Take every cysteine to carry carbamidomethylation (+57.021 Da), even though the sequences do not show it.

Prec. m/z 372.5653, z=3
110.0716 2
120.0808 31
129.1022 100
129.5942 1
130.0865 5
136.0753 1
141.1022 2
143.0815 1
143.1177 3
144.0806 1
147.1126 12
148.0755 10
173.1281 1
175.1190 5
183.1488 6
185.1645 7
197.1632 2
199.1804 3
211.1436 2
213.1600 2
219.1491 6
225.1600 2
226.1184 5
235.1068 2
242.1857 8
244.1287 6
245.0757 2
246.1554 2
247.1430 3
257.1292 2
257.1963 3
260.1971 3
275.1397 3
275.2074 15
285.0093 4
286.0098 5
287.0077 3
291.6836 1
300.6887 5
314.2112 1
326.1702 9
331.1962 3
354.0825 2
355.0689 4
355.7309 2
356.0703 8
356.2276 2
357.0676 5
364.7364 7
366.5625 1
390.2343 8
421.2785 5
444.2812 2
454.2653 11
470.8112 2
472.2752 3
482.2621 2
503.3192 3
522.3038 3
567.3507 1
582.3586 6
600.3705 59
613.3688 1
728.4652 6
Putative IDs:
1. (+27.99)-FVIKPIDKK (90%)
PTMs: formylation on the N-terminus; Elemental formula: C54H90N12O13; Precursor mass error: -0.9 ppm; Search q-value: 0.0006; Order taken from the database: none
Peak assignments: 120.0808: imm. F, 129.1022: y1-H2O, 129.5942: y2-NH3(2+), 130.0865: y1-NH3, 147.1126: y1, 148.0755: a1, 183.1488: internal PI-CO, 185.1645: internal VI-CO, 211.1436: internal PI, 213.1600: internal VI, 242.1857: internal IK, 244.1287: internal DK, 247.1430: a2, 257.1292: b2-H2O, 257.1963: y2-H2O, 275.1397: b2, 275.2074: y2, 291.6836: y5-H2O(2+), 300.6887: y5(2+), 314.2112: y8(3+), 326.1702: internal PID, 355.7309: y6-H2O(2+), 364.7364: y6(2+), 366.5625: p-H2O(3+), 390.2343: y3, 421.2785: y7(2+), 454.2653: internal KPID, 470.8112: y8(2+), 503.3192: y4, 582.3586: y5-H2O, 600.3705: y5, 613.3688: b5, 728.4652: y6

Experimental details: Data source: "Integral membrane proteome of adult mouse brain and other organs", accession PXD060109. The sample originates from Mus musculus. Recorded for this sample: genotype: wild type; material: kidney; extract: integral membrane fraction (carbonate-extracted); time: adult. The sample was digested using trypsin.